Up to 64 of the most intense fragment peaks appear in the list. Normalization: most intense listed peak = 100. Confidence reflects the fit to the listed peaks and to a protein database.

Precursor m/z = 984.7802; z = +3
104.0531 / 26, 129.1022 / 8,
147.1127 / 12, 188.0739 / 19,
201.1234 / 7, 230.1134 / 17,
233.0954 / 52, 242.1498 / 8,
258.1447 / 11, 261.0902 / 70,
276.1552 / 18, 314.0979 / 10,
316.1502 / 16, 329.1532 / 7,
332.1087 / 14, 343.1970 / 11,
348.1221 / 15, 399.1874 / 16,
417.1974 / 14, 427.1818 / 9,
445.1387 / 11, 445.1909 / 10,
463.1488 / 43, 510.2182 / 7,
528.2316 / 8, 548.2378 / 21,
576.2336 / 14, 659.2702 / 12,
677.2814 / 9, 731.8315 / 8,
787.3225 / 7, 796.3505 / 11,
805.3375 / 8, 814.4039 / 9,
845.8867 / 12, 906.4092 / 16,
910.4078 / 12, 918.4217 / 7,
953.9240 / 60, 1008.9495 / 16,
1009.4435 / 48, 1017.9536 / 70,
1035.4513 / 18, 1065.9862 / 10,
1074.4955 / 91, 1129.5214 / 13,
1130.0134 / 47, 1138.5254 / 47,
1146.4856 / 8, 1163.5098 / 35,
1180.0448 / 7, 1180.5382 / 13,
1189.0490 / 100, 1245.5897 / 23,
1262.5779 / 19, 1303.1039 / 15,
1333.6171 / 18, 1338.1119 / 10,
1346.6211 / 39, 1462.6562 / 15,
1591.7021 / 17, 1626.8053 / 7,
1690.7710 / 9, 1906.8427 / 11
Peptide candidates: {"MESDLTQLQSEVEEAVQEC[+57.0215]RNAEEK": 0.99}
Modifications: carbamidomethylation on C19
Calculated mass: 2951.3124 Da
Error: +2.1 ppm
Backbone bonds with an ion: 18 of 24
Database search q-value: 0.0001
Source protein: Myosin-6 (MYH6, P13533)
Position in protein: 1732-1756
Order not fixed by the main ion series: M1-E2, A15-V16, C19-E23
What each peak is: [(147.1127, "y1"), (276.1552, "y2"), (906.4092, "y7"), (1035.4513, "y8"), (1163.5098, "y9"), (1333.6171, "y11"), (1462.6562, "y12"), (731.8315, "y12^2"), (1591.7021, "y13"), (796.3505, "y13^2"), (845.8867, "y14^2"), (910.4078, "y15^2"), (1906.8427, "y16"), (953.9240, "y16^2"), (1017.9536, "y17^2"), (1074.4955, "y18^2"), (1138.5254, "y19^2"), (1189.0490, "y20^2"), (1245.5897, "y21^2"), (1303.1039, "y22^2"), (1346.6211, "y23^2"), (261.0902, "b2"), (348.1221, "b3"), (463.1488, "b4"), (576.2336, "b5"), (677.2814, "b6"), (805.3375, "b7"), (918.4217, "b8"), (129.1022, "y1-H2O"), (258.1447, "y2-H2O"), (445.1909, "y7-NH3^2"), (1146.4856, "y9-NH3"), (1008.9495, "y17-H2O^2"), (1009.4435, "y17-NH3^2"), (1065.9862, "y18-NH3^2"), (1129.5214, "y19-H2O^2"), (1130.0134, "y19-NH3^2"), (1180.0448, "y20-H2O^2"), (1180.5382, "y20-NH3^2"), (1338.1119, "y23-NH3^2"), (445.1387, "b4-H2O"), (659.2702, "b6-H2O"), (787.3225, "b7-H2O"), (233.0954, "a2"), (548.2378, "a5"), (230.1134, "internal TQ"), (242.1498, "internal QL"), (314.0979, "internal ESD-H2O"), (316.1502, "internal SDL"), (332.1087, "internal ESD"), (343.1970, "internal LTQ"), (417.1974, "internal SDLT"), (104.0531, "imm M")]

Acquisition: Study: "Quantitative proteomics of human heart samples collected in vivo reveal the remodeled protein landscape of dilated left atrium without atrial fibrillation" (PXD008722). The biological material was derived from Homo sapiens. Sample details: material: right atrium biopsy; clinical group: mitral valve regurgitation; fraction: 10. Protease for the digest: trypsin. MS/MS on Q Exactive, fragmentation by HCD.